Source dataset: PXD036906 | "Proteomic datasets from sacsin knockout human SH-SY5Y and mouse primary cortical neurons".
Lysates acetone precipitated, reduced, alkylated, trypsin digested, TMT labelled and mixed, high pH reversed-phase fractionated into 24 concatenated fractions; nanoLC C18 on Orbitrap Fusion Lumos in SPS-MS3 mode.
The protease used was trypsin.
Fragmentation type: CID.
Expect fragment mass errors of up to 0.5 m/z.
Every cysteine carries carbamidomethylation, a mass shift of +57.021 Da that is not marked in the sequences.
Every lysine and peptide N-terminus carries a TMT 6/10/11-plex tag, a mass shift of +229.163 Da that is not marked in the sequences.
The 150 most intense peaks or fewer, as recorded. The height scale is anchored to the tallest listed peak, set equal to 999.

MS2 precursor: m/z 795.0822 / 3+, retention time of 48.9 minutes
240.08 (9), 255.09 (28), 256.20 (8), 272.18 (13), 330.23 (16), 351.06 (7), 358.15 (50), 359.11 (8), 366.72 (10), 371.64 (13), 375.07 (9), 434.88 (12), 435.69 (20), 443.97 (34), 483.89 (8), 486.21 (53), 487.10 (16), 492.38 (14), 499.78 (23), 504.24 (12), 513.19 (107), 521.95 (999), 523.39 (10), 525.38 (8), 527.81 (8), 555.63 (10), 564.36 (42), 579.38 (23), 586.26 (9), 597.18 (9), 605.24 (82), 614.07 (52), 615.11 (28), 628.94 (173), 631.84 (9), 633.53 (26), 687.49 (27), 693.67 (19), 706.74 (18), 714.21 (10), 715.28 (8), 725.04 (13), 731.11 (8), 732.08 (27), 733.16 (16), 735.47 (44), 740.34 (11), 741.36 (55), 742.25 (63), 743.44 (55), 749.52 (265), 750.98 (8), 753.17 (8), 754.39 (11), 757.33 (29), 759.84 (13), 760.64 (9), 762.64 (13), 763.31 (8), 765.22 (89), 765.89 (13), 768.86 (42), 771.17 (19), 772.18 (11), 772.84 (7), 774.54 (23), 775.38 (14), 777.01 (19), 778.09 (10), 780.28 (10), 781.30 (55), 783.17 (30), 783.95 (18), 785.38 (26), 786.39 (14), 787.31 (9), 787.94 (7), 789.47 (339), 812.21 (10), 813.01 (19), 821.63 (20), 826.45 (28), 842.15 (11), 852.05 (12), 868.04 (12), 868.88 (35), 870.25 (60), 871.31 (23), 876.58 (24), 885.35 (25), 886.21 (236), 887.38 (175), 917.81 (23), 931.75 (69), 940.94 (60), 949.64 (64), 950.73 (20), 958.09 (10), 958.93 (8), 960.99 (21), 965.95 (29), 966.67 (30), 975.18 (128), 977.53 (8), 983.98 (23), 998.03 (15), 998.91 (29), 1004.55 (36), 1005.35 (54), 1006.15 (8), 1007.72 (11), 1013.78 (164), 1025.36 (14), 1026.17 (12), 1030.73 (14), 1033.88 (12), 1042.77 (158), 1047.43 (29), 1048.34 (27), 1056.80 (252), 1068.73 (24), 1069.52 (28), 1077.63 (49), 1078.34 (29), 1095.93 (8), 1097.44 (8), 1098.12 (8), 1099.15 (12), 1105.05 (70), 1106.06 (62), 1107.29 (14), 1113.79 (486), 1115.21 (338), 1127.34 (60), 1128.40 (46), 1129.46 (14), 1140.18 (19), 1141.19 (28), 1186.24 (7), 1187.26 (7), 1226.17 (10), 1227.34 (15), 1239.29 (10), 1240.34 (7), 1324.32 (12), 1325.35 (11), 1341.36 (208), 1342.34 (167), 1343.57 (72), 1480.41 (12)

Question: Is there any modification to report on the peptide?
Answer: No modifications to list.

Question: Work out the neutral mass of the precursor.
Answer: 2382.225 Da, from (m/z − 1.00728) × 3.

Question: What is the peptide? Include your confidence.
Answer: QQQQQQEVDRPGPLSYPR
Probability: 99%
Next best: nothing close

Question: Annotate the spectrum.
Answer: 732.08 y(6); 886.21 y(8); 579.38 y(10)++; 628.94 y(11)++; 757.33 y(13)++; 885.35 y(15)++; 1013.78 y(17)++; 358.15 b(1); 486.21 b(2); 614.07 b(3); 742.25 b(4); 870.25 b(5); 1127.34 b(7); 1341.36 b(9); 749.52 b(10)++; 826.45 b(12)++; 975.18 b(15)++; 1056.80 b(16)++; 1105.05 b(17)++; 513.19 y(9)-NH3++ or y(9)-H2O++; 521.95 y(4) or y(9)++; 359.11 b(1) M+1; 487.10 b(2) M+1; 615.11 b(3) M+1; 733.16 y(6) M+1; 871.31 b(5) M+1; 1128.40 b(7) M+1; 1342.34 b(9) M+1

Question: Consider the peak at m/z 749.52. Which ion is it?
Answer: The peak at m/z 749.52 is b(10)++: the first 10 residues (QQQQQQEVDR), charge 2+.

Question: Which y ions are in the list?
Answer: y6, y8, y10, y11, y13, y15 and y17.